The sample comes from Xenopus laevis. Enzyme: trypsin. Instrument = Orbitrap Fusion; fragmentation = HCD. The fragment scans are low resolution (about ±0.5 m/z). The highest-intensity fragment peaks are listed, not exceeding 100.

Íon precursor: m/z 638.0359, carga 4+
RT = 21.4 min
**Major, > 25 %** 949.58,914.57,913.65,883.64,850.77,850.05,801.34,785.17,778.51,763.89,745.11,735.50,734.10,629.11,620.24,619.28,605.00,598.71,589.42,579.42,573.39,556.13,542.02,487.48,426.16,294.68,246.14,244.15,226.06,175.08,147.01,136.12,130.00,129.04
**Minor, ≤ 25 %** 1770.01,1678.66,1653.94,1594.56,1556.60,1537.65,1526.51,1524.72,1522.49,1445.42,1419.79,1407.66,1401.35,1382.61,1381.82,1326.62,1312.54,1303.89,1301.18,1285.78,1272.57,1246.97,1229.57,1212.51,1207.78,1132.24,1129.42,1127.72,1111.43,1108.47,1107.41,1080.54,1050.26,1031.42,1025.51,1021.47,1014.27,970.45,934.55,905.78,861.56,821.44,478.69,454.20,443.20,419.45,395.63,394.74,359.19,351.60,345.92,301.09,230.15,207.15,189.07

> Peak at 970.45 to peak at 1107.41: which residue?
A gap of 136.96 fits histidine (H), residue mass 137.06.

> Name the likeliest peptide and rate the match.
GMTQAYAGAGDGSAGFHSGHFVHMR [confident]

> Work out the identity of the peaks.
136.12 Y immonium | 175.08 y(1) | 189.07 b(2) | 426.16 y(3)-NH3 or b(9)²⁺ | 443.20 y(3) | 542.02 y(4) or y(15)-H2O³⁺ | 620.24 b(14)²⁺ | 735.50 y(13)²⁺ | 763.89 y(14)²⁺ | 821.44 y(15)²⁺ | 850.05 y(16)²⁺ | 883.64 y(7) | 913.65 y(18)²⁺ | 949.58 y(19)²⁺ | 970.45 y(8) | 1031.42 y(20)²⁺ | 1080.54 b(12) | 1107.41 y(9) | 1246.97 y(24)²⁺ | 1526.51 y(14) | 1770.01 y(17)

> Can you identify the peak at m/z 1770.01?
What appears at m/z 1770.01 is y(17), namely the last 17 residues (AGDGSAGFHSGHFVHMR), charge 1+.

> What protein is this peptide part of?
Heterogeneous nuclear ribonucleoprotein H3 L homeolog isoform X1 (hnrnph3.L, A0A8J0T9J6), residues 263 to 287; number of other genes with the same peptide: 1.

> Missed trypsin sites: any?
It has none.